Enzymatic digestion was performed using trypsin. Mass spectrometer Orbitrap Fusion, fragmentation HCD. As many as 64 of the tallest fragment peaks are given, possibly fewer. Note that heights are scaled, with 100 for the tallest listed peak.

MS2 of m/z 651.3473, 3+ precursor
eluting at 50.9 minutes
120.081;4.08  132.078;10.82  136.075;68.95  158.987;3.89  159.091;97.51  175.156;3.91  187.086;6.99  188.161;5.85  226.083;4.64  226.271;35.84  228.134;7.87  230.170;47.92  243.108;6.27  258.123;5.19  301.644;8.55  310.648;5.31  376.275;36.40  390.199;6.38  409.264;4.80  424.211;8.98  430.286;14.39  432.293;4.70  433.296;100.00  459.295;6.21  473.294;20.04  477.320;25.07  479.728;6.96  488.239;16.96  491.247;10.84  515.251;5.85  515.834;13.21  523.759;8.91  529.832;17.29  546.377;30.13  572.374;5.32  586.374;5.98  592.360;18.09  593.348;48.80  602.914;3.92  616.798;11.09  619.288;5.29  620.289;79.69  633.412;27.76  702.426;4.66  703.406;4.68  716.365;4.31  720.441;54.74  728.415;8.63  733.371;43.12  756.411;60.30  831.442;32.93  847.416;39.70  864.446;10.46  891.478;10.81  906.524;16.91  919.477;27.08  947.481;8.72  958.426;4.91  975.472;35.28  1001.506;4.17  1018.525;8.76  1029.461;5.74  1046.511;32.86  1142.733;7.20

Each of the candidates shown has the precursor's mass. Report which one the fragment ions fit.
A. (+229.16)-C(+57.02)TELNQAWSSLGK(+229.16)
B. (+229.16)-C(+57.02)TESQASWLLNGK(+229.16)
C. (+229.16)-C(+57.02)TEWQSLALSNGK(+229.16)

Answer: A

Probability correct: 99%
Ion assignments: {"376.28": "y1", "433.30": "y2", "546.38": "y3", "633.41": "y4", "720.44": "y5", "906.52": "y6", "390.20": "b1", "491.25": "b2", "620.29": "b3", "733.37": "b4", "847.42": "b5", "975.47": "b6", "1046.51": "b7", "702.43": "y5-H2O", "947.48": "a6", "228.13": "internal LN", "243.11": "internal NQ", "258.12": "internal AW", "159.09": "Imm-W", "230.17": "tag ion"}